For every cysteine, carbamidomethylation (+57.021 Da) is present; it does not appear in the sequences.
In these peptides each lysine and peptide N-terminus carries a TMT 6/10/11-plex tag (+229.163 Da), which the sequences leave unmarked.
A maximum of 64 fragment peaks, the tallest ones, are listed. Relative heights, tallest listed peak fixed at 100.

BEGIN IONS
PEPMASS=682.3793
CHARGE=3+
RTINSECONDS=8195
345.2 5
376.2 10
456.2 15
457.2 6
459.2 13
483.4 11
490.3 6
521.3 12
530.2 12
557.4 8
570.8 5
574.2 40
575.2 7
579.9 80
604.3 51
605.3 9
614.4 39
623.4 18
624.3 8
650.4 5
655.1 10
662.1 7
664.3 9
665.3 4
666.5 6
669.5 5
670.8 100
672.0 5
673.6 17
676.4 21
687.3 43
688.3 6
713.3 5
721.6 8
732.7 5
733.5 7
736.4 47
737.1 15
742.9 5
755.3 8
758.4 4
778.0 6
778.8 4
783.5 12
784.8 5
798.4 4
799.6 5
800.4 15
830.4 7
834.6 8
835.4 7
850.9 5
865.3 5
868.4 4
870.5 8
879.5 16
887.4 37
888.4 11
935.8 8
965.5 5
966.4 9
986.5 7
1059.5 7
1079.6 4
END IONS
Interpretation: QFVPETQVSLLDNGLR
ID confidence: 0.99
Chemical formula: C88[13C]4H150N23[15N]O28
Error: +0.2 ppm
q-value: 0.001
From protein: Cytochrome b-c1 complex subunit 1, mitochondrial (UQCRC1, P31930)
Location: 43-58
Organism: Homo sapiens
Observed mass: 2044.116 Da
Specificity: one end was not made by the enzyme
Order taken from the database: Q1-V3, P4-E5, T6-Q7, L15-R16
Peaks accounted for: y3+ 345.2; y4+ 459.2; b7++ 530.2; y5+ 574.2; y5+ isotope 575.2; b8++ 579.9; b3+ 604.3; b3+ isotope 605.3; b9-H2O++ 614.4; b9++ 623.4; y12-NH3++ or y12-H2O++ 664.3; b10-H2O++ 670.8; precursor-H2O+++ 676.4; y6+ 687.3; y6+ isotope 688.3; b11++ 736.4; y7+ 800.4; b5+ 830.4; b13++ 850.9; b14++ 879.5; y8+ 887.4; y8+ isotope 888.4; y9+ 986.5; b7+ 1059.5

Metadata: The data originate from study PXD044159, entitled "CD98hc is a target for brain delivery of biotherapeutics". The sample was obtained from Homo sapiens. The enzyme used for digestion was trypsin. Mass spectrometer: Orbitrap Fusion. Fragmentation method: CID. Expect fragment mass errors of up to 0.5 m/z.